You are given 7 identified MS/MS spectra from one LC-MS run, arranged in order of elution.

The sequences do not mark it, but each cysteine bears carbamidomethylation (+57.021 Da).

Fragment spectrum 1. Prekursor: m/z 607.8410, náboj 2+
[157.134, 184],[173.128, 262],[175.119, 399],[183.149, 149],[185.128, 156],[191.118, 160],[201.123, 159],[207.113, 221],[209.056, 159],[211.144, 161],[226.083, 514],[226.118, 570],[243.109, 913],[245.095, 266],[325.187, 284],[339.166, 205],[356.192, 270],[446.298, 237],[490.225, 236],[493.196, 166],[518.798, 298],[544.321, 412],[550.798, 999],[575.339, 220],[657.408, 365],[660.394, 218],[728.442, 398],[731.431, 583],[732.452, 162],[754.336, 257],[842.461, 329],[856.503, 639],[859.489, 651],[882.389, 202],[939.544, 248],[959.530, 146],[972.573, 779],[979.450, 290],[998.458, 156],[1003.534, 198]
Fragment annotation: b2-NH3 = 226.08, b2 = 243.11, b3-NH3 = 339.17, b3 = 356.19, y4 = 446.30, y6 = 660.39, y7 = 731.43, y8-NH3 = 842.46, y8 = 859.49, y9 = 972.57
Top candidate: NQLQADVSLVK [almost certain]

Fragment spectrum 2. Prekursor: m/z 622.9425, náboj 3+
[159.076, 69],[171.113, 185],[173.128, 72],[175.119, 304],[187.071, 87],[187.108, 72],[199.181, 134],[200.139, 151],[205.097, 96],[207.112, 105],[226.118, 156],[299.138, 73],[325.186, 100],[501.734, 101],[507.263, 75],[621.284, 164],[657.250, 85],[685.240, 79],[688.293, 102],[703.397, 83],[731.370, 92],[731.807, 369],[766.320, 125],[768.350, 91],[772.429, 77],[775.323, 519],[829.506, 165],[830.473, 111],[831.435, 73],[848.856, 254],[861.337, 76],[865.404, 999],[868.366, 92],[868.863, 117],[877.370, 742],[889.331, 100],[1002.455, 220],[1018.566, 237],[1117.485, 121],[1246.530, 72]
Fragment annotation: b2 = 171.11, y1 = 175.12, internal GF = 205.10, y8++ = 501.73, b6 = 621.28, y11++ = 688.29, y12++ = 731.81, y13-H2O++ = 766.32, y6 = 768.35, y13++ = 775.32, y14++ = 848.86, y7 = 865.40, y15-H2O++ = 868.37, y15-NH3++ = 868.86, y15++ = 877.37, y8 = 1002.46, y9 = 1117.49, b11 = 1246.53
Top candidate: IGFSSEEDHPFTETDR [almost certain]
Protein: Epsin-3 isoform X1 (LOC104224062, A0A1U7WH03)

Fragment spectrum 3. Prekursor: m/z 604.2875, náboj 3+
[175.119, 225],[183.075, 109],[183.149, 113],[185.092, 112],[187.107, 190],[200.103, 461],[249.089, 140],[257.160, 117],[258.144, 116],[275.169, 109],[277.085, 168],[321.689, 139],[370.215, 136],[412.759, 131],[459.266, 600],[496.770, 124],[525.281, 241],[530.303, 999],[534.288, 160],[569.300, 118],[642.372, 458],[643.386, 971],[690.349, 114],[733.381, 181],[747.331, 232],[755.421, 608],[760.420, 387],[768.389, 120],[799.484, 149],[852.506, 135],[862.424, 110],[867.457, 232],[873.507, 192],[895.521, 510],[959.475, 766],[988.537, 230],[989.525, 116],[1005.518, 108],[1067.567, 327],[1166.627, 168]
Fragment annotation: a2 = 249.09, y2-H2O = 257.16, y2-NH3 = 258.14, y2 = 275.17, b2 = 277.09, y6 = 760.42, y7 = 873.51, y8 = 988.54
Top candidate: M[Oxidation]EGVENFDIDLKEQK [highly likely]
Probable second peptide in the scan: VM[Oxidation]LRPAAPGTGVIAGGAVR [z=3] - y1 = 175.12, y5 = 459.27, y6 = 530.30, y7 = 643.39, b7 = 755.42, y9 = 799.48, b11 = 1067.57

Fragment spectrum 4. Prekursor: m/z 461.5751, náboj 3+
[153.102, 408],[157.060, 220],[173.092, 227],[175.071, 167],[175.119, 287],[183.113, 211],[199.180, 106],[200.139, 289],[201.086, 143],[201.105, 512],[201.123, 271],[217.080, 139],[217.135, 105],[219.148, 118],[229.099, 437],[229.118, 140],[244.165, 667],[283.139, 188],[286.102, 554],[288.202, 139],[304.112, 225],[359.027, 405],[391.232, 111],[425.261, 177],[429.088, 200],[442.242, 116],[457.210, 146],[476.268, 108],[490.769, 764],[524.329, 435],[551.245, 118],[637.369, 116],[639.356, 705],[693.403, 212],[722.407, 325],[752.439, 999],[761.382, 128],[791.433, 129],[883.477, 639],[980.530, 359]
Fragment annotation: b2-H2O = 157.06, b2 = 175.07, y1 = 175.12, internal PM-CO = 201.11, internal EV-CO = 201.12, internal SE = 217.08, internal PM = 229.10, internal EV = 229.12, b3-H2O = 286.10, y2 = 288.20, b3 = 304.11, y3 = 425.26, y7++ = 442.24, internal EVPM = 457.21, y8++ = 490.77, y4 = 524.33, y5 = 639.36, y6 = 752.44, y7 = 883.48, y8 = 980.53
Top candidate: SSEVPMIDVHLR [almost certain]
Protein: Uncharacterized protein LOC104217607 (LOC104217607, A0A1U7VDS0)

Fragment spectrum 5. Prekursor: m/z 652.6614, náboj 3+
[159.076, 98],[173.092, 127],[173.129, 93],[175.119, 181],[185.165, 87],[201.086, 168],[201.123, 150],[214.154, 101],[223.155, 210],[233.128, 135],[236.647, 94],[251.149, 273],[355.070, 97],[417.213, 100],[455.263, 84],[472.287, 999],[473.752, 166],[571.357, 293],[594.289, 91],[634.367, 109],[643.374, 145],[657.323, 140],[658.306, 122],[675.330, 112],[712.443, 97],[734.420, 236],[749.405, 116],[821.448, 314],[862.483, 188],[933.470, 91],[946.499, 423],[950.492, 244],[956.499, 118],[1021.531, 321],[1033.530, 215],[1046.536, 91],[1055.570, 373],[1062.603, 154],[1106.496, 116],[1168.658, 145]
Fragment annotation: b2 = 159.08, internal AE-CO = 173.09, internal IS-CO = 173.13, y1 = 175.12, internal AE = 201.09, internal IS = 201.12, y4++ = 236.65, y4-NH3 = 455.26, y4 = 472.29, y5 = 571.36, b7-H2O = 657.32, b7-NH3 = 658.31, b7 = 675.33, y6 = 734.42, y7 = 821.45, y8-NH3 = 933.47, y8 = 950.49, y9 = 1021.53
Top candidate: TGTSTLNPYAESYVPISR [almost certain]

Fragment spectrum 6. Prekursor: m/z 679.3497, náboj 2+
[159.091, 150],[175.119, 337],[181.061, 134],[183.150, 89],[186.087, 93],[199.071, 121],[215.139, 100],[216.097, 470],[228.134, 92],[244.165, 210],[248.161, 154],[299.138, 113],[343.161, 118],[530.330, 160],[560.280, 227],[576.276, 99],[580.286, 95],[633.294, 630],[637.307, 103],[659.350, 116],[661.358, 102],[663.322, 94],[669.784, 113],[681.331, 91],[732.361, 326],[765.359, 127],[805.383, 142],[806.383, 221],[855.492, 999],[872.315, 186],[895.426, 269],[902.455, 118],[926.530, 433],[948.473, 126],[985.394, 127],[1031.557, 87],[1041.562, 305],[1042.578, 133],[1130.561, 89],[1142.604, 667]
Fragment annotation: y1 = 175.12, b2-NH3 = 199.07, b2 = 216.10, b3-H2O = 299.14, y4 = 530.33, y7 = 855.49, y8 = 926.53, y9 = 1041.56, y10 = 1142.60
Top candidate: SQTDAPLDILER [almost certain]

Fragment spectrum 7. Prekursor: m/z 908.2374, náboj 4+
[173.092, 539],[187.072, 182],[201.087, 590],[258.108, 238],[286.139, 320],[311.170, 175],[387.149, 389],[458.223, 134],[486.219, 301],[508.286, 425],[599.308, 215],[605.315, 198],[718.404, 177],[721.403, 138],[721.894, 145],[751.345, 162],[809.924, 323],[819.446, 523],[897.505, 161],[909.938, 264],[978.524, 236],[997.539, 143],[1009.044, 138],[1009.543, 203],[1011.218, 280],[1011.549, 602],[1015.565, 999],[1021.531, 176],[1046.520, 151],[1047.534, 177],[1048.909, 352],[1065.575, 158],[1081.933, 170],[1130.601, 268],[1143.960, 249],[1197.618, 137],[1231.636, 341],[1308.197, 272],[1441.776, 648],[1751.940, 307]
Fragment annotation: a2 = 173.09, internal EG = 187.07, b2 = 201.09, b3 = 258.11, internal GEV = 286.14, internal PAAA = 311.17, b4 = 387.15, a5 = 458.22, b5 = 486.22, y9++ = 508.29, b6 = 599.31, y5 = 605.32, y6 = 718.40, y13++ = 721.40, y7 = 819.45, y29+++ = 1011.22, y29+++ M+1 = 1011.55, y9 = 1015.57, y30+++ = 1048.91, y31+++ = 1081.93, y10 = 1130.60, y33+++ = 1143.96, b11 = 1197.62, y11 = 1231.64, b26++ = 1308.20, y13 = 1441.78, y17 = 1751.94
Top candidate: AEGEVIVEDVRPSIGQAKPAAAPLTDPVTLTVEEK [highly likely]

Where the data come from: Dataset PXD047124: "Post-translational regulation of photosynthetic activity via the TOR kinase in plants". The biological source of the sample is Nicotiana benthamiana. The study asks how TOR kinase regulates the chloroplast ppGpp synthase RSH3. Proteomic runs in Nicotiana benthamiana leaves test proximity labelling of proteins by TurboID-LST8 against a TurboID-YFP control (with or without co-expressed RSH3-GFP, 30 min or 2 h biotin). They also map phosphosites on immunoprecipitated RSH3 N-terminal region-GFP after TOR inhibition with AZD-8055 or a mock control. Conditions of this sample: material: leaf; treatment: biotin labelling; extract: streptavidin enrichment of biotinylated proteins. Enzyme used for proteolysis: trypsin. Note that the data were acquired on Q Exactive with HCD fragmentation.